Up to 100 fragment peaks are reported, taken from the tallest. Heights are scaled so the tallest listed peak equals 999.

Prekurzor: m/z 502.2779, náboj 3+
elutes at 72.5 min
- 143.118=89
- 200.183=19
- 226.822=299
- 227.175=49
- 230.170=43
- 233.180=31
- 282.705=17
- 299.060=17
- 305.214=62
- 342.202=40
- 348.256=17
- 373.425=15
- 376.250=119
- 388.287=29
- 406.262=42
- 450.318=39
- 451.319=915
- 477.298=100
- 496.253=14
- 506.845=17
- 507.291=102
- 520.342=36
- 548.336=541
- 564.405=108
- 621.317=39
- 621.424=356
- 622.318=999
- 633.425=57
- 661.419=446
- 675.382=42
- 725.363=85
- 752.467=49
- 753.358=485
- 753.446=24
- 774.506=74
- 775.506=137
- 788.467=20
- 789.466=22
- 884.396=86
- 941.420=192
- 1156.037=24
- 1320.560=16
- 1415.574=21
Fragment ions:
451.319  y1 +K[+304.2071]
564.405  y2 +I
282.705  y2^2
621.424  y3 +G
752.467  y4 +M
376.250  b1 +[+304.2071]-A
507.291  b2 +M
622.318  b3 +D
753.358  b4 +M
884.396  b5 +M
941.420  b6 +G
348.256  a1
725.363  a4
305.214  cleaved tag
Peptide: [+304.2071]-AMDMMGIK[+304.2071] 0.99
PTMs: a TMTpro tag on the N-terminus and a TMTpro tag on K8; Molecular formula: C52[13C]14H115N11[15N]4O17S3; Theoretical neutral mass: 1503.8109 Da; Mass error: +0.7 ppm; Matched intensity: 61%; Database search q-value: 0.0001; From protein: Fumarate hydratase class II (fumC, Q6MNE0); Location: 117-124; Taxon: Bdellovibrio bacteriovorus; Neutral mass: 1503.812 Da

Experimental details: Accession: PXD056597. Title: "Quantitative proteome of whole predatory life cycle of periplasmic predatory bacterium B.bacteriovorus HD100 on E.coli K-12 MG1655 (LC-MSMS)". The sample analysed here came from Bdellovibrio bacteriovorus HD100. Sample conditions: strain: HD100 and K-12 MG1655; material: cell pellet; genotype: wild type; medium: Ca/HEPES buffer. Enzyme: trypsin. What were the spectra measured on? Orbitrap Fusion Lumos.